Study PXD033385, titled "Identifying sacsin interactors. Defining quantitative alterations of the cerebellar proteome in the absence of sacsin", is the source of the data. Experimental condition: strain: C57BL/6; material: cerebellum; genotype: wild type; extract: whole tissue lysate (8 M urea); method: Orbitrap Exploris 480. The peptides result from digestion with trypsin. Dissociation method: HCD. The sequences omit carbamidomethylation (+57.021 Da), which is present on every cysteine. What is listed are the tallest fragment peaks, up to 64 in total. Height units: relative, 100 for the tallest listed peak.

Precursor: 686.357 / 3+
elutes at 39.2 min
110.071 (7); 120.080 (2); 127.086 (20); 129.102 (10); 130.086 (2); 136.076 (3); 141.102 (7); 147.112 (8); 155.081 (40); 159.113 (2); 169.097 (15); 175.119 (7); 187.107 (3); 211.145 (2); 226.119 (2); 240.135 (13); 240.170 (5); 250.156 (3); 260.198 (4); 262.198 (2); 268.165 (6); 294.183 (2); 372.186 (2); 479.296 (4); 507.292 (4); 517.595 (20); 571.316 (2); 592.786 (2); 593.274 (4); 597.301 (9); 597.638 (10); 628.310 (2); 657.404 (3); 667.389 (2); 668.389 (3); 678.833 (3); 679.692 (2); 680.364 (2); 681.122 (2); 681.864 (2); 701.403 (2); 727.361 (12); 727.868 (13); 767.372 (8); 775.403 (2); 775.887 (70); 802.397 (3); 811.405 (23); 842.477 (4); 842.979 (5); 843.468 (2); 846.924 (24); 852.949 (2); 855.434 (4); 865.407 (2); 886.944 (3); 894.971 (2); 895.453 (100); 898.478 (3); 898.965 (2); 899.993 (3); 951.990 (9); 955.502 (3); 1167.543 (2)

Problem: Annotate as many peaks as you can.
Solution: 175.119 y(1) | 628.310 y(10)^2+ | 678.833 y(11)^2+ | 727.361 y(12)^2+ | 775.887 y(13)^2+ | 811.405 y(14)^2+ | 846.924 y(15)^2+ | 895.453 y(16)^2+ | 597.301 y(16)^3+ | 951.990 y(17)^2+ | 155.081 b(2) | 268.165 b(3) | 507.292 b(6) | 701.403 b(8) | 1167.543 y(9)-17 | 767.372 y(13)-17^2+ | 886.944 y(16)-17^2+ | 250.156 b(3)-18 | 775.403 b(16)-18^2+ | 127.086 a(2) | 240.170 a(3) | 479.296 a(6) | 141.102 int(PA-28) | 169.097 int(PA) | 211.145 int(PL) | 226.119 int(QP) | 240.135 int(PAA) | 597.638 y(16)^3+ 13C | 727.868 y(12)^2+ 13C

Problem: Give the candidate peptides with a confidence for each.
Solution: GPLPAAPPTAPERQPSWER
Chance of being right: 0.99